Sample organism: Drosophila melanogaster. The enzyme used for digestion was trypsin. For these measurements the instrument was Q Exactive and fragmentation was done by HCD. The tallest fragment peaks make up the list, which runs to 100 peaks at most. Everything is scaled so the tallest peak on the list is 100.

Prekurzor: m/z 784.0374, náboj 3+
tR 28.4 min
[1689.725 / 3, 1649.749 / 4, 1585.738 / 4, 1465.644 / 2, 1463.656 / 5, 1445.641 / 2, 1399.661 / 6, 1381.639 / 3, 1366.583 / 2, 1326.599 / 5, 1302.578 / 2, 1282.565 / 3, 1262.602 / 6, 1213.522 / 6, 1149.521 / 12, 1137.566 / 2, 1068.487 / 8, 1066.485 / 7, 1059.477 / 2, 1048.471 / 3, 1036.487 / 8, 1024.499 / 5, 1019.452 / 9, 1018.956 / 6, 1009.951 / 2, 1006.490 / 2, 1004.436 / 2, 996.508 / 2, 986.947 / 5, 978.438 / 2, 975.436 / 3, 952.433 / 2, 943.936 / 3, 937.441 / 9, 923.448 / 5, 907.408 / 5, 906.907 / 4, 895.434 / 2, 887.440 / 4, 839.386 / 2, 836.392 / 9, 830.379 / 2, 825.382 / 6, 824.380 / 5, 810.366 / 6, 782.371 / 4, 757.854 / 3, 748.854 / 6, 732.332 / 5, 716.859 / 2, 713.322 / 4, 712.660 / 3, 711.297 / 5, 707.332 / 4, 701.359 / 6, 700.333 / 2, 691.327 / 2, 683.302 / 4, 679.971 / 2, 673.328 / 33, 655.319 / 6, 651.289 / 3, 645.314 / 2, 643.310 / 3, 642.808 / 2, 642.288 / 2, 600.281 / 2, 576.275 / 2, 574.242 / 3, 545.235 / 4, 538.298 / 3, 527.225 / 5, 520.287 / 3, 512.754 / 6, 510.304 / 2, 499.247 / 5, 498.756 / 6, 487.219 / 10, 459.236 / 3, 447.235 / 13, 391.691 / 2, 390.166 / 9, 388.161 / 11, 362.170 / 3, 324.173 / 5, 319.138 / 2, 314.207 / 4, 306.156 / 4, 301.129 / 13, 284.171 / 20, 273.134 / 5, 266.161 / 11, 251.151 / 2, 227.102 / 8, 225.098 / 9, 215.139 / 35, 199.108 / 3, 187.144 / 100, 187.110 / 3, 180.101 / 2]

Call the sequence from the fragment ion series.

Given a precursor m/z of 784.0374 and a charge of 3+, the neutral mass equals 2349.090 Da.

y series | from C-terminus | start H2O + H+ (19.018):
y2 284.171: +265.153 = a gap that could be H + K
y3 447.235: +163.064 = Y
y4 576.275: +129.040 = E
y5 673.328: +97.053 = P
y6 836.392: +163.064 = Y
y7 937.441: +101.049 = T
y8 1066.485: +129.044 = E
y9 1213.522: +147.037 = M(+15.99)
y10 1326.599: +113.077 = L/I
y11 1463.656: +137.057 = H
y12 1649.749: +186.093 = W
From the last y ion up to MH+: 700.35 = an unresolved gap

We read the b series from the N-terminus, starting from a proton (1.007):
b2 215.139: +214.132 = a gap that could be L/I + T
b3 314.207: +99.068 = V
b5 538.298: +224.091 = a gap that could be H + S
b6 701.359: +163.061 = Y
b7 887.440: +186.081 = W
b8 1024.499: +137.059 = H
b9 1137.566: +113.067 = L/I

So far the sequence reads (214.132 Da)V(224.091 Da)YWHLM[Oxidation]ETYPEY(265.153 Da), with masses in place of the unread parts. L stands for leucine or isoleucine, which have the same mass.

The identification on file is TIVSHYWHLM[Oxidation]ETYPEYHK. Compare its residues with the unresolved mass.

Gap 214.132 -> TI (214.132)
Gap 224.091 -> SH (224.091)
Gap 265.153 -> HK (265.154)
The peptide's calculated mass is 2349.089 Da.

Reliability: 99%
Ions assigned: 284.171 is y2, 447.235 is y3, 576.275 is y4, 673.328 is y5, 836.392 is y6, 937.441 is y7, 1066.485 is y8, 1213.522 is y9, 1326.599 is y10, 1463.656 is y11, 732.332 is y11(2+), 1649.749 is y12, 825.382 is y12(2+), 906.907 is y13(2+), 975.436 is y14(2+), 1018.956 is y15(2+), 1068.487 is y16(2+), 712.660 is y16(3+), 215.139 is b2, 314.207 is b3, 538.298 is b5, 701.359 is b6, 887.440 is b7, 1024.499 is b8, 512.754 is b8(2+), 1137.566 is b9, 642.808 is b10(2+), 707.332 is b11(2+), 757.854 is b12(2+), 839.386 is b13(2+), 952.433 is b15(2+), 266.161 is y2-H2O, 655.319 is y5-H2O, 1048.471 is y8-H2O, 1149.521 is y9-CH4SO, 1262.602 is y10-CH4SO, 1399.661 is y11-CH4SO, 1445.641 is y11-H2O, 700.333 is y11-CH4SO(2+), 1585.738 is y12-CH4SO, 986.947 is y15-CH4SO(2+), 1009.951 is y15-H2O(2+), 1036.487 is y16-CH4SO(2+), 1059.477 is y16-H2O(2+), 520.287 is b5-H2O, 1006.490 is b8-H2O, 748.854 is b12-H2O(2+), 830.379 is b13-H2O(2+), 187.144 is a2, 510.304 is a5, 996.508 is a8, 187.110 is int. VS, 199.108 is int. PE-CO, 225.098 is int. SH, 227.102 is int. PE, 251.151 is int. HL, 273.134 is int. HY-CO, 301.129 is int. HY, 362.170 is int. TYP, 388.161 is int. SHY, 390.166 is int. LM[Oxidation]E, 527.225 is int. HLM[Oxidation]E, 574.242 is int. SHYW, 643.310 is b10(2+) isotope, 907.408 is y13(2+) isotope, 1019.452 is y15(2+) isotope